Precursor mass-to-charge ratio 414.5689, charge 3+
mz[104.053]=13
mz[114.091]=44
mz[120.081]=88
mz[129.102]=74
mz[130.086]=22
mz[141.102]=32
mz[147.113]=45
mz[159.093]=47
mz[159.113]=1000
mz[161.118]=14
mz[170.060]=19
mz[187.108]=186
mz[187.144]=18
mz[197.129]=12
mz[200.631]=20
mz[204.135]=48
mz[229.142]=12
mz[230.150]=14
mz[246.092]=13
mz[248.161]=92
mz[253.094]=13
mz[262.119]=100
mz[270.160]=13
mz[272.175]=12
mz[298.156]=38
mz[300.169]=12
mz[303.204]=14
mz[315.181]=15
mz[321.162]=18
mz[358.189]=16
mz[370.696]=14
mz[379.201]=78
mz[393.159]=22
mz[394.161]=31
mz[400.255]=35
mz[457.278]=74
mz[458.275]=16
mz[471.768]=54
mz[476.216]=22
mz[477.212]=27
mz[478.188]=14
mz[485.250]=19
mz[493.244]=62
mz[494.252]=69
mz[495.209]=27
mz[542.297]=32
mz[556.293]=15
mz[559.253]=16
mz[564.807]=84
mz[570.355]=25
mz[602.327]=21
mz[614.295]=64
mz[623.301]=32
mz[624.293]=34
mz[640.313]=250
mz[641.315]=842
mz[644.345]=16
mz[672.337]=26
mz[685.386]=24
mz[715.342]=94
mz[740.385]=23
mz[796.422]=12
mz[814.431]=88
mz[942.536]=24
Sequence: IWKEDIGPVGK
ID confidence: 99%
Modifications: none | Elemental formula: C58H92N14O16 | Cleavages seen: 10 of 10 | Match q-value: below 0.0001 | Protein match: Chromosome segregation protein (Celly_2408, F0RHF9) | Residues: 307-317 | Species: Cellulophaga lytica
Peak annotations:
mz[104.053]=13 none
mz[114.091]=44 none
mz[120.081]=88 none
mz[129.102]=74 y1-H2O
mz[130.086]=22 y1-NH3
mz[141.102]=32 none
mz[147.113]=45 y1
mz[159.093]=47 W immonium
mz[159.113]=1000 none
mz[161.118]=14 none
mz[170.060]=19 none
mz[187.108]=186 y2-NH3
mz[187.144]=18 none
mz[197.129]=12 none
mz[200.631]=20 y4++
mz[204.135]=48 y2
mz[229.142]=12 y5++
mz[230.150]=14 none
mz[246.092]=13 none
mz[248.161]=92 none
mz[253.094]=13 none
mz[262.119]=100 none
mz[270.160]=13 none
mz[272.175]=12 a2
mz[298.156]=38 none
mz[300.169]=12 b2
mz[303.204]=14 y3
mz[315.181]=15 none
mz[321.162]=18 none
mz[358.189]=16 none
mz[370.696]=14 none
mz[379.201]=78 none
mz[393.159]=22 none
mz[394.161]=31 none
mz[400.255]=35 y4
mz[457.278]=74 y5
mz[458.275]=16 none
mz[471.768]=54 y9++
mz[476.216]=22 none
mz[477.212]=27 none
mz[478.188]=14 none
mz[485.250]=19 none
mz[493.244]=62 none
mz[494.252]=69 none
mz[495.209]=27 none
mz[542.297]=32 none
mz[556.293]=15 y10-NH3++
mz[559.253]=16 WKED internal
mz[564.807]=84 y10++
mz[570.355]=25 none
mz[602.327]=21 none
mz[614.295]=64 none
mz[623.301]=32 none
mz[624.293]=34 none
mz[640.313]=250 none
mz[641.315]=842 none
mz[644.345]=16 a5
mz[672.337]=26 b5
mz[685.386]=24 y7
mz[715.342]=94 none
mz[740.385]=23 none
mz[796.422]=12 y8-H2O
mz[814.431]=88 y8
mz[942.536]=24 none

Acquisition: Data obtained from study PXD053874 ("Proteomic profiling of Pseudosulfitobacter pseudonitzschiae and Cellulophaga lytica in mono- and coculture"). Organisms in this study: Cellulophaga lytica and Pseudosulfitobacter pseudonitzschiae. Recorded for this sample: material: cells from agar colonies; medium: RMAR agar (1.2% agar). The protease used was trypsin. Mass spectrometer: Orbitrap Exploris 480. Fragmentation method: HCD.